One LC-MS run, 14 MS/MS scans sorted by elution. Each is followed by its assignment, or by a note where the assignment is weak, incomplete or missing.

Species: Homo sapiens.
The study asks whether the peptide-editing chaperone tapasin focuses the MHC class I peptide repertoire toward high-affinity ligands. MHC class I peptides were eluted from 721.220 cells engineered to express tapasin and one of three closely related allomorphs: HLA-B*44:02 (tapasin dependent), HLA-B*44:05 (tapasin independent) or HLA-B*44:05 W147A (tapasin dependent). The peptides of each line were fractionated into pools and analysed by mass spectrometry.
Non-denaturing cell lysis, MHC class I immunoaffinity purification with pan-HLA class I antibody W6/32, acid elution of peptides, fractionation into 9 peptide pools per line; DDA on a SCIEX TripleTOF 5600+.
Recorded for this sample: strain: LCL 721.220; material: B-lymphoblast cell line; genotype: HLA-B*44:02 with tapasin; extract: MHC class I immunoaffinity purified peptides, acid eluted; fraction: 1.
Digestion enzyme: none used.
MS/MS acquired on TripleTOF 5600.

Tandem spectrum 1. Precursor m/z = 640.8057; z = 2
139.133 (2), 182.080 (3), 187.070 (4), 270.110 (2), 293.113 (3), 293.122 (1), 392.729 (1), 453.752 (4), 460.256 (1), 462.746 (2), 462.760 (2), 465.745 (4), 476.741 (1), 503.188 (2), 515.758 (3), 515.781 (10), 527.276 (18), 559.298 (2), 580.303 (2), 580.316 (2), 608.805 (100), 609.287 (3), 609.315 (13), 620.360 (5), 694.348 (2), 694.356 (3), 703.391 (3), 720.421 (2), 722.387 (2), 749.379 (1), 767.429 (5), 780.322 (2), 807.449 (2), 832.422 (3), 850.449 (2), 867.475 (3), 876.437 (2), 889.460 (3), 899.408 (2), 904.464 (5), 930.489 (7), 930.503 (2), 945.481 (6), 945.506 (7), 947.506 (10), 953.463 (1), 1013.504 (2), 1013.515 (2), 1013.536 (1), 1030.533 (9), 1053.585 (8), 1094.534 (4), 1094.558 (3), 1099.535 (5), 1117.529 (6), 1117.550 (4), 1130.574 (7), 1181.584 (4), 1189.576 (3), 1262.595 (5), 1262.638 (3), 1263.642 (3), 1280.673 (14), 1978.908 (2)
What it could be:
#1 GEM[Oxidation]PRNLREY (confidence 90%)
Fragment ions: 608.81 = prec-CH4SO^2, 947.51 = y7, 1030.53 = y8-CH4SO, 1094.53 = y8, 187.07 = b2, 465.75 = y7-NH3^2, 182.08 = y1, 293.11 = y2-H2O, 580.30 = y4, 850.45 = y6, 694.35 = y5, 476.74 = b8-H2O^2, 953.46 = b8-NH3

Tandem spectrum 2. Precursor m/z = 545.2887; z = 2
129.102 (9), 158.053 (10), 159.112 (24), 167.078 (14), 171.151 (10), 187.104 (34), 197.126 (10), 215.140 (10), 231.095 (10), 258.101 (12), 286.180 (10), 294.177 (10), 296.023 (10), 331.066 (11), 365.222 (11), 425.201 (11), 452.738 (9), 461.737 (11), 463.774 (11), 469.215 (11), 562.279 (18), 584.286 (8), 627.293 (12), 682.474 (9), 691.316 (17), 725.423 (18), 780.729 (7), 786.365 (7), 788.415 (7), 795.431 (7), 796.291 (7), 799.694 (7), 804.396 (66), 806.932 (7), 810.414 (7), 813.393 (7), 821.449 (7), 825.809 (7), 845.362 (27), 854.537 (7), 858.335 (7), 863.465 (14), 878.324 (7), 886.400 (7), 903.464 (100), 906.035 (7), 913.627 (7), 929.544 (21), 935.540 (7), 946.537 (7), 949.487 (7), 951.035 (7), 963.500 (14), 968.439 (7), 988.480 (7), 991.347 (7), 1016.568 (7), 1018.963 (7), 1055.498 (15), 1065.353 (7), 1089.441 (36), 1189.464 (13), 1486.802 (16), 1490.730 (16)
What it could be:
#1 SVVLEHRSY (confidence 99%)
Fragment ions: 903.46 = y7, 804.40 = y6, 187.10 = b2, 159.11 = a2, 562.28 = y4, 691.32 = y5, 286.18 = b3, 821.45 = b7

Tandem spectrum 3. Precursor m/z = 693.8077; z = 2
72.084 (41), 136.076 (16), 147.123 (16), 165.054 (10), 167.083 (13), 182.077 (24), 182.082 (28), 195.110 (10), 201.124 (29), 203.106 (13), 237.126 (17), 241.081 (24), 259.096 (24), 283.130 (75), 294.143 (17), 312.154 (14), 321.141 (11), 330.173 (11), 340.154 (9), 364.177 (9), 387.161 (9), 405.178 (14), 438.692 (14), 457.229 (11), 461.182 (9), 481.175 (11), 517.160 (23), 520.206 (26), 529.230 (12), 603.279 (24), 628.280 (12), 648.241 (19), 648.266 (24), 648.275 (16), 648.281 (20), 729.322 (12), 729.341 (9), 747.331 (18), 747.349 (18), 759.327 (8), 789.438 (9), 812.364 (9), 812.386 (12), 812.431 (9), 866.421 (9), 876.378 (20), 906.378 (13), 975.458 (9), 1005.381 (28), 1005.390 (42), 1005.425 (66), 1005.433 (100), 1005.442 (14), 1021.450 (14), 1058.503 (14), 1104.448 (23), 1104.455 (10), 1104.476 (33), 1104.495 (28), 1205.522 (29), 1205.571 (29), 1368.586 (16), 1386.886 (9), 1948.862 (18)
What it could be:
#1 M[Oxidation]EKDQVEEVTY (confidence 99%)
Fragment ions: 283.13 = y2, 1005.43 = b8, 1205.52 = b10, 182.08 = y1, 1104.50 = b9, 520.21 = b4, 603.28 = b10^2, 648.27 = b5, 876.38 = b7, 747.33 = b6, 136.08 = immonium Y, 438.69 = b7^2, 405.18 = b3, 729.32 = b6-H2O, 457.23 = internal VEEV

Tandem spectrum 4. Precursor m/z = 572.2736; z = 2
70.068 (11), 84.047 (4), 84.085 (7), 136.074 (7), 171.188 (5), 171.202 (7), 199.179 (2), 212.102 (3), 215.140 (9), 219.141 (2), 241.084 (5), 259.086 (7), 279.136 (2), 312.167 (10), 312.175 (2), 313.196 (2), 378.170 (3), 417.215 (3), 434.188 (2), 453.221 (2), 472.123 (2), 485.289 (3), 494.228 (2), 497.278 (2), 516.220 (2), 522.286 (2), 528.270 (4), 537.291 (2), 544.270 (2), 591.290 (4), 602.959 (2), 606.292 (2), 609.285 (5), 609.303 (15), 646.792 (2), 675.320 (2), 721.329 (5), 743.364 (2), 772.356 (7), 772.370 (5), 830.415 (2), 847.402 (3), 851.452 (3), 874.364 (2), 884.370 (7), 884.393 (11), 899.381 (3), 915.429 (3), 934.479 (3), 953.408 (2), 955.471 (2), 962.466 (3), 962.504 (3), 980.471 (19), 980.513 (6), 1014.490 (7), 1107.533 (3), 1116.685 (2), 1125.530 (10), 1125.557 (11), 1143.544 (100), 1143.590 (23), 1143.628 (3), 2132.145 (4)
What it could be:
#1 EELYSSRPY (confidence 99%)
Fragment ions: 1143.54 = prec, 609.30 = y5, 136.07 = immonium Y, 772.36 = y6, 1014.49 = y8, 241.08 = b2-H2O, 591.29 = y5-H2O, 962.47 = b8, 378.17 = y6-NH3^2, 847.40 = b7-H2O, 279.14 = y2

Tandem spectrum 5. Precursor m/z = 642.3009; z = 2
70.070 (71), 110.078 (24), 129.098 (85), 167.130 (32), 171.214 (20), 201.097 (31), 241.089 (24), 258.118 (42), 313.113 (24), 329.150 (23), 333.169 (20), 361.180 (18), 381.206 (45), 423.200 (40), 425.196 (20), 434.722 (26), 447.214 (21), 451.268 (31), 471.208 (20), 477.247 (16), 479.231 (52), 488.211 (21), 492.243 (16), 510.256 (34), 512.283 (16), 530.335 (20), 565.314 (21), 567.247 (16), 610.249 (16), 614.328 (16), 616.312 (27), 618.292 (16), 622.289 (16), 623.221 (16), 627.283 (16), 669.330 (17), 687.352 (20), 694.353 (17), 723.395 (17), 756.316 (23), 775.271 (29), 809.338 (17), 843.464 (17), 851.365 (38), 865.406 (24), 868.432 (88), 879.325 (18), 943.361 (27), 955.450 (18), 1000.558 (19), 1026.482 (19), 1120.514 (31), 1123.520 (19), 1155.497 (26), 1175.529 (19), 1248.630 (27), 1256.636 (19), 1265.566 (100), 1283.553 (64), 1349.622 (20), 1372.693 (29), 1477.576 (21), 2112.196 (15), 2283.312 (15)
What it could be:
#1 QEASPNFEKAY (confidence 99%)
Fragment ions: 868.43 = y7, 381.21 = y3, 510.26 = y4, 434.72 = y7^2, 329.15 = b3, 1026.48 = y9, 955.45 = y8, 610.25 = b6-NH3, 627.28 = b6, 492.24 = y4-H2O

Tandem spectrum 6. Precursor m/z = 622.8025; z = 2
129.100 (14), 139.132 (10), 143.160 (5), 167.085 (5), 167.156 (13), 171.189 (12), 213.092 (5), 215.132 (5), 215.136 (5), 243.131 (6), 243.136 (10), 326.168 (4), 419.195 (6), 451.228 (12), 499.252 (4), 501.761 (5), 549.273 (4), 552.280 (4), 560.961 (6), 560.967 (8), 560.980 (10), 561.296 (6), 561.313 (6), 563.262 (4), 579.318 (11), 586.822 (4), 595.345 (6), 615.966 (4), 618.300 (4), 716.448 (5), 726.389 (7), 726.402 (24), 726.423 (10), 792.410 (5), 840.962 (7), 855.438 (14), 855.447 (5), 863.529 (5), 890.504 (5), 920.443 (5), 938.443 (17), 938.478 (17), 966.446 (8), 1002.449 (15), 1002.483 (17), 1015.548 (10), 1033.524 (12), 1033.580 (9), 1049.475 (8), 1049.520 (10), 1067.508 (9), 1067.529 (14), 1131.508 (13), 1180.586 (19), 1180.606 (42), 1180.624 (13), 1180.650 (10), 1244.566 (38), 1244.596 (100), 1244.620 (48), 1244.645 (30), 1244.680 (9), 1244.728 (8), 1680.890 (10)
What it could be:
#1 LEM[Oxidation]EFKERF (confidence 90%)
Fragment ions: 1244.60 = prec, 1002.48 = y7, 855.44 = y6, 1131.51 = y8, 451.23 = y3, 579.32 = y4, 243.14 = b2, 1067.51 = y8-CH4SO, 726.39 = y5, 561.31 = y4-H2O, 215.14 = a2, 326.17 = b3-CH4SO

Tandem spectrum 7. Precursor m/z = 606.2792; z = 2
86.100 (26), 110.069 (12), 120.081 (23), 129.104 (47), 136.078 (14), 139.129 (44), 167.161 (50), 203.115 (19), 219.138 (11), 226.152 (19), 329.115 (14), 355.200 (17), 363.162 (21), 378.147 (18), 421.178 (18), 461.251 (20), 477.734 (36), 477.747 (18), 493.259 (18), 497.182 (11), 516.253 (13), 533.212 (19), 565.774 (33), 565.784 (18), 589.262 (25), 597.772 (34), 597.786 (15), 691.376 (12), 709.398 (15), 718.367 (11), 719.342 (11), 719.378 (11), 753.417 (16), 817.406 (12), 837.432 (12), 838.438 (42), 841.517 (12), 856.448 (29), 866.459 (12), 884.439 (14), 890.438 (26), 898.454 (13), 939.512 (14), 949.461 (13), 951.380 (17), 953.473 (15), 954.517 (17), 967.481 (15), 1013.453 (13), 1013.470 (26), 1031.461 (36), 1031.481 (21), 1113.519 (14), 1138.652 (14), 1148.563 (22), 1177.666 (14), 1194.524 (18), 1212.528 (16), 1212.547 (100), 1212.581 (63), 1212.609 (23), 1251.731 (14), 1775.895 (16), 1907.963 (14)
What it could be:
#1 EEHARLFM[Oxidation]Y (confidence 90%)
Fragment ions: 597.77 = prec-NH3^2, 589.26 = y4, 120.08 = immonium F, 378.15 = b3-H2O, 953.47 = y7, 329.12 = y2, 136.08 = immonium Y, 1013.45 = b8-NH3, 110.07 = immonium H, 718.37 = b6-H2O, 719.34 = b6-NH3

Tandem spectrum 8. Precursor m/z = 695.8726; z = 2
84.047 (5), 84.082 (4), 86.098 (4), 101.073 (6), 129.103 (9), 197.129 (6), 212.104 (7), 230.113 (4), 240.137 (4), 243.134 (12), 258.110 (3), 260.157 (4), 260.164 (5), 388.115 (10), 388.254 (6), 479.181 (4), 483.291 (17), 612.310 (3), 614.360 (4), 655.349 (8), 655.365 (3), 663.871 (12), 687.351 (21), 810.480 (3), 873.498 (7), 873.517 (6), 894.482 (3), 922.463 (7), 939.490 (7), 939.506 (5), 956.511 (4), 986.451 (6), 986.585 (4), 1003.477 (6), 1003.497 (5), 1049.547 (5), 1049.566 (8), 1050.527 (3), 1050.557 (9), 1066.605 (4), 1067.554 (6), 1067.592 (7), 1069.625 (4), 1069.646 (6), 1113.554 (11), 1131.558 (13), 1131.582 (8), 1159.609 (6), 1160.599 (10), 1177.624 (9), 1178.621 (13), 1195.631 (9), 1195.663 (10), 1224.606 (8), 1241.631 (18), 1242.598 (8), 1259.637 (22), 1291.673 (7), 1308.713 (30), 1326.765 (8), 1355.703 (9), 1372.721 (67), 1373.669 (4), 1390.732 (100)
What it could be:
#1 QEM[Oxidation]LSRIEKQL (confidence 99%)
Fragment ions: 1390.73 = prec, 1259.64 = b10, 687.35 = prec-NH3^2, 1241.63 = b10-H2O, 663.87 = prec-CH4SO^2, 243.13 = y2-NH3, 1113.55 = b9-H2O, 388.12 = b3-NH3, 1131.58 = b9, 1242.60 = b10-NH3, 939.49 = b8-CH4SO, 986.45 = b8-NH3, 873.52 = y7, 388.25 = y3, 1003.50 = b8, 86.10 = immonium L/I, 84.08 = immonium K-NH3, 230.11 = a2, 986.59 = y8, 260.16 = y2, 258.11 = b2

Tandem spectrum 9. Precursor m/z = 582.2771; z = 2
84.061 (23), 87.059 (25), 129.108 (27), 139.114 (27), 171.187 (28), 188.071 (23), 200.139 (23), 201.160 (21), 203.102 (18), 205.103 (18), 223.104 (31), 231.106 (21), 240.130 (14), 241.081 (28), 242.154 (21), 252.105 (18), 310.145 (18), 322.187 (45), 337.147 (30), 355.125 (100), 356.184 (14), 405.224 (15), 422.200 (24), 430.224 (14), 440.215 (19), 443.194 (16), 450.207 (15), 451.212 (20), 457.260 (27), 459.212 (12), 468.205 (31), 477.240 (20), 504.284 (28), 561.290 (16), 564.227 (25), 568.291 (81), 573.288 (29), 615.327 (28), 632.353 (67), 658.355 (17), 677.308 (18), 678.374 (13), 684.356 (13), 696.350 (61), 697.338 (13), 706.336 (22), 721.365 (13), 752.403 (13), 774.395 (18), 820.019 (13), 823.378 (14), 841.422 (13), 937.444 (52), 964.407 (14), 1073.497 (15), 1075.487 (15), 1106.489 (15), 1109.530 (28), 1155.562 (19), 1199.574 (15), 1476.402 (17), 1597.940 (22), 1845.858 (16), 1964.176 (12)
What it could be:
#1 [Gln->pyro-Glu]-QENIFPNRY (confidence 80%)
#2 another sequence or form (confidence 20%)
Fragment ions: 355.13 = b3, 696.35 = y5, 468.21 = b4, 241.08 = b2, 440.22 = a4, 405.22 = y6^2, 450.21 = b4-H2O

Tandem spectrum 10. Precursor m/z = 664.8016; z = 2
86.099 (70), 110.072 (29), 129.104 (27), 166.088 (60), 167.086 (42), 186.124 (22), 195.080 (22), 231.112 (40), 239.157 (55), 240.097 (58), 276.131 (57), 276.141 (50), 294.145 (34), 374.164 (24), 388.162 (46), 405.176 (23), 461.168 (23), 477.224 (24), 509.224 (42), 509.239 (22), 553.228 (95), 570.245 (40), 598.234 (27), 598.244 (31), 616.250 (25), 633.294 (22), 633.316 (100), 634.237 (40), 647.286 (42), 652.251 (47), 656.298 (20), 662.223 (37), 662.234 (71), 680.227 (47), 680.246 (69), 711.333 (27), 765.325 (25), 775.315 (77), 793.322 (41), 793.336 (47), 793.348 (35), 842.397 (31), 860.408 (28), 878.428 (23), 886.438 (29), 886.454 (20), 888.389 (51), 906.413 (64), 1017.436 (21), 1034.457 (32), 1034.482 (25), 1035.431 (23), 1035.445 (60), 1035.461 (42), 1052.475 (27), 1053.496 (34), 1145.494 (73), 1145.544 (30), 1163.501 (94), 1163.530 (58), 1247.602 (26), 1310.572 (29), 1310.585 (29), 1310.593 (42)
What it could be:
#1 EEM[Oxidation]HHLLEQF (confidence 99%)
Fragment ions: 1163.50 = b9, 775.32 = b6-H2O, 1145.49 = b9-H2O, 662.23 = b5-H2O, 86.10 = immonium L/I, 680.25 = b5, 906.41 = b7, 166.09 = y1, 888.39 = b7-H2O, 793.34 = b6, 652.25 = a5, 388.16 = b6-H2O^2, 1035.46 = b8, 509.22 = b8-H2O^2, 294.15 = y2, 1053.50 = y8-NH3, 110.07 = immonium H, 616.25 = b5-CH4SO, 405.18 = y3-H2O, 1017.44 = b8-H2O, 656.30 = prec-NH3^2

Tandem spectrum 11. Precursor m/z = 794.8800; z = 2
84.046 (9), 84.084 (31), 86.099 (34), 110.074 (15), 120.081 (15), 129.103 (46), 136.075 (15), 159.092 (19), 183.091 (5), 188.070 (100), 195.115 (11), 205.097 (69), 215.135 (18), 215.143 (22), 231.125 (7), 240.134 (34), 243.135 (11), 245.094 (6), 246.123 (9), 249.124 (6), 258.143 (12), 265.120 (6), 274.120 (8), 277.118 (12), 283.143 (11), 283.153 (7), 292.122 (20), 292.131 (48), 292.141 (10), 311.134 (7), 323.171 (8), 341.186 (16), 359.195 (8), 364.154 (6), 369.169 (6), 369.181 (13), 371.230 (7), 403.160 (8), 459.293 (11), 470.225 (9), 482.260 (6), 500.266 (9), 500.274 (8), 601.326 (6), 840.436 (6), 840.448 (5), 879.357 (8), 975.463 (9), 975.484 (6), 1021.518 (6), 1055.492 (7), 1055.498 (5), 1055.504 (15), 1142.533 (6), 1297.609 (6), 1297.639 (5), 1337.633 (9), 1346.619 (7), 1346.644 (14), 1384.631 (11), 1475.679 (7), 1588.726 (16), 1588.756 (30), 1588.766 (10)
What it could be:
#1 IEKETKEYFESW (confidence 99%)
Fragment ions: 205.10 = y1, 292.13 = y2, 86.10 = immonium L/I, 1588.76 = prec, 215.14 = a2, 159.09 = immonium W, 341.19 = internal KET-H2O, 120.08 = immonium F, 136.08 = immonium Y, 243.14 = b2, 84.05 = immonium E-H2O, 274.12 = y2-H2O, 359.20 = internal KET, 403.16 = y3-H2O, 500.27 = b4, 1475.68 = y11, 1346.62 = y10, 371.23 = b3, 364.15 = internal FES, 1021.52 = b8, 482.26 = b4-H2O, 601.33 = b5, 1297.64 = b10, 840.45 = b7-H2O

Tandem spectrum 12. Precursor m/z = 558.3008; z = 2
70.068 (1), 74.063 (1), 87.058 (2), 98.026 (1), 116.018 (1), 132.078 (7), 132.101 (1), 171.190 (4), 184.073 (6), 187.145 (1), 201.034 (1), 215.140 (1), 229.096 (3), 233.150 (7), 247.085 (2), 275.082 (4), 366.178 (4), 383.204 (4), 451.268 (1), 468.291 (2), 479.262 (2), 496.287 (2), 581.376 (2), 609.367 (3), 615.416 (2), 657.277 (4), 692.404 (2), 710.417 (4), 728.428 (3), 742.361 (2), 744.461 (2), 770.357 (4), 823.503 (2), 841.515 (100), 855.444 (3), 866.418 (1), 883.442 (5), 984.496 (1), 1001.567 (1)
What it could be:
#1 GNCPERIITL (confidence 99%)
Fragment ions: 841.52 = y7, 233.15 = y2, 883.44 = b8, 275.08 = b3, 770.36 = b7, 710.42 = internal PERIIT, 383.20 = internal PER, 657.28 = b6, 609.37 = internal PERII, 855.44 = a8, 742.36 = a7, 496.29 = internal PERI, 247.09 = a3, 615.42 = y5, 744.46 = y6, 823.50 = y7-H2O, 132.10 = y1, 215.14 = y2-H2O, 984.50 = b9, 866.42 = b8-NH3

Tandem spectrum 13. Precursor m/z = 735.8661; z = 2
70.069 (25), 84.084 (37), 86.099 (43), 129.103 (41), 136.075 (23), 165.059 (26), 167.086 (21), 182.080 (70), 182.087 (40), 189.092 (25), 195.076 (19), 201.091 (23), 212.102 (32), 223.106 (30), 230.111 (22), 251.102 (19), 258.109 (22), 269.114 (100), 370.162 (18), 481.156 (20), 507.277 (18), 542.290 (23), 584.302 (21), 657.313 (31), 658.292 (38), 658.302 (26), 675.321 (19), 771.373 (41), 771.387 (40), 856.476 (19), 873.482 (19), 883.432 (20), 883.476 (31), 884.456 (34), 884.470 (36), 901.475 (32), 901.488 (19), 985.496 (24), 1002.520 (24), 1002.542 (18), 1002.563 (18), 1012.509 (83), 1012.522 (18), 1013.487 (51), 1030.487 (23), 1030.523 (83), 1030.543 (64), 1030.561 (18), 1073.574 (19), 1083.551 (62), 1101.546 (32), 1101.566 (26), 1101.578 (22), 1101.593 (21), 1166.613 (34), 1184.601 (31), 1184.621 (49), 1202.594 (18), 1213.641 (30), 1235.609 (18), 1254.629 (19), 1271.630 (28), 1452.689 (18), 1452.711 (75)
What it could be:
#1 QEFNRLLEATSY (confidence 99%)
Fragment ions: 269.11 = y2, 1030.52 = b8, 182.08 = y1, 1083.55 = b9-H2O, 1013.49 = b8-NH3, 86.10 = immonium L/I, 771.37 = b6-NH3, 658.29 = b5-NH3, 884.46 = b7-NH3, 657.31 = b5-H2O, 1184.60 = b10-H2O, 883.48 = b7-H2O, 1213.64 = y10, 1271.63 = b11-H2O, 1101.57 = b9, 542.29 = b9-H2O^2, 136.08 = immonium Y, 258.11 = b2, 230.11 = a2, 1073.57 = a9, 675.32 = b5, 251.10 = y2-H2O, 901.49 = b7, 1012.52 = b8-H2O, 370.16 = y3, 1002.54 = a8, 1202.59 = b10

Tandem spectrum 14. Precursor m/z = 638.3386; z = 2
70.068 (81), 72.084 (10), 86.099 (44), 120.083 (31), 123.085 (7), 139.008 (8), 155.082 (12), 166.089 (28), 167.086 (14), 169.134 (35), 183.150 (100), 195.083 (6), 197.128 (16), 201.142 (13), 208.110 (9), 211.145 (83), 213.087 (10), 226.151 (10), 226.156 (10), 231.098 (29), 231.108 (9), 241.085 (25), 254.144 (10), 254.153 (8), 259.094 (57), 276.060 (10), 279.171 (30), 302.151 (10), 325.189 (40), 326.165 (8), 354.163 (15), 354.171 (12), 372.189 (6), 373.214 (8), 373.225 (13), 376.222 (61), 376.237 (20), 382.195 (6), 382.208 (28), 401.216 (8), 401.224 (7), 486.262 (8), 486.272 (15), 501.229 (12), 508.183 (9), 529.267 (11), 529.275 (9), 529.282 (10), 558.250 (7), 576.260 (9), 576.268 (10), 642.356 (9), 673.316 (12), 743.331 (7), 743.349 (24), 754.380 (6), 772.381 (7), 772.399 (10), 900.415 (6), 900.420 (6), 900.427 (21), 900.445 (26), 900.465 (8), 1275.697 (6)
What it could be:
#1 EEIFGPVQPLF (confidence 99%)
Fragment ions: 183.15 = internal PL-CO, 211.15 = internal PL, 70.07 = immonium P, 376.22 = y3, 259.09 = b2, 86.10 = immonium L/I, 325.19 = internal PVQ, 169.13 = internal PV-CO, 120.08 = immonium F, 279.17 = y2, 231.10 = a2, 382.21 = internal GPVQ, 166.09 = y1, 900.45 = b8, 241.09 = b2-H2O, 197.13 = internal PV, 354.16 = b3-H2O, 486.27 = y4-H2O, 155.08 = internal GP, 501.23 = b4-H2O, 673.32 = b6, 302.15 = internal FGP, 576.27 = b5, 401.22 = internal FGPV, 772.38 = b7, 558.25 = b5-H2O, 754.38 = b7-H2O